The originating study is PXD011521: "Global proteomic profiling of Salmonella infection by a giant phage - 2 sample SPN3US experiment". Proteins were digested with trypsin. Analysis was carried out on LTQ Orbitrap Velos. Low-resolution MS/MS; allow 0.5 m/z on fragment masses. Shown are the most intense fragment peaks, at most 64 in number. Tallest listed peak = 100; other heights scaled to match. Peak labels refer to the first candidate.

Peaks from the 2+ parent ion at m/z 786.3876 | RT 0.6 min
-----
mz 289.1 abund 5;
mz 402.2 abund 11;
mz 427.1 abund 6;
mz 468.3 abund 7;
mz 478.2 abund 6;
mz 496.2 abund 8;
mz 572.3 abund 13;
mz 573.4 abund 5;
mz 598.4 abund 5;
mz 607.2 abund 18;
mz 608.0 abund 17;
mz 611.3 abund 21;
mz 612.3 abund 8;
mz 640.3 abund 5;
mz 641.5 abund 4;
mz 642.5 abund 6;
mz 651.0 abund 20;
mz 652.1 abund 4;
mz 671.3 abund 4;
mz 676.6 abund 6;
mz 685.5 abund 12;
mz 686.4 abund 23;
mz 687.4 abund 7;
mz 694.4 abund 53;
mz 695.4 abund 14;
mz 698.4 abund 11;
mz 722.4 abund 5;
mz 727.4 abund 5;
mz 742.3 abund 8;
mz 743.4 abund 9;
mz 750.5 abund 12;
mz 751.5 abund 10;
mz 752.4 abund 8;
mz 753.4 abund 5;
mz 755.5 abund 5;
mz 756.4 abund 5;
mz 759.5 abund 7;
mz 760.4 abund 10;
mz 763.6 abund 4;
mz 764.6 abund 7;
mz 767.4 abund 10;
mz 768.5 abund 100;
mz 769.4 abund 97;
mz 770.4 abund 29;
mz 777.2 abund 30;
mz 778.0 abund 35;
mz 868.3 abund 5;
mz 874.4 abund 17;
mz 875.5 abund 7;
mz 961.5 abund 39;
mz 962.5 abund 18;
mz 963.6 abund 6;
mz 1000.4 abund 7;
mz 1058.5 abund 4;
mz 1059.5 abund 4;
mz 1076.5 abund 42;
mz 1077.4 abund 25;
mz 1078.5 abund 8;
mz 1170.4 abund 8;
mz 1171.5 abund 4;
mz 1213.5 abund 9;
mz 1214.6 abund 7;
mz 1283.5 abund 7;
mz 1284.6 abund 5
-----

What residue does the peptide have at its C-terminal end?
R, that is, arginine.

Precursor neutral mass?
The expression (m/z − 1.00728) × 2 evaluates to 1570.761 Da.

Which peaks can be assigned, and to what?
m/z 289.1: y2 +NR
m/z 402.2: y3 +I
m/z 572.3: y5 +GL
m/z 686.4: y6 +N
m/z 874.4: y8 +ST
m/z 961.5: y9 +S
m/z 1076.5: y10 +D
m/z 1213.5: y11 +H
m/z 607.2: y11^2
m/z 651.0: y12^2 +S
m/z 694.4: y13^2 +S
m/z 496.2: b5
m/z 611.3: b6 +D
m/z 698.4: b7 +S
m/z 1000.4: b10 +STN
m/z 1170.4: b12 +GL
m/z 1058.5: y10-H2O
m/z 1059.5: y10-NH3
m/z 685.5: y13-H2O^2
m/z 478.2: b5-H2O
m/z 767.4: b8-H2O
m/z 868.3: b9-H2O
m/z 468.3: a5
m/z 777.2: precursor-H2O^2
m/z 573.4: y5 isotope
m/z 612.3: b6 isotope
m/z 687.4: y6 isotope
m/z 875.5: y8 isotope
m/z 962.5: y9 isotope
m/z 1077.4: y10 isotope
m/z 1171.5: b12 isotope
m/z 1214.6: y11 isotope

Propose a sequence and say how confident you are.
1) AISSHDSSTNGLINR, 0.99

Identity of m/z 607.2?
It is y11^2 at m/z 607.2: the last 11 residues (HDSSTNGLINR), charge 2+.

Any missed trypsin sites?
No missed cleavages.

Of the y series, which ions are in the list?
y2, y3, y5, y6, y8, y9, y10, y11, y12 and y13.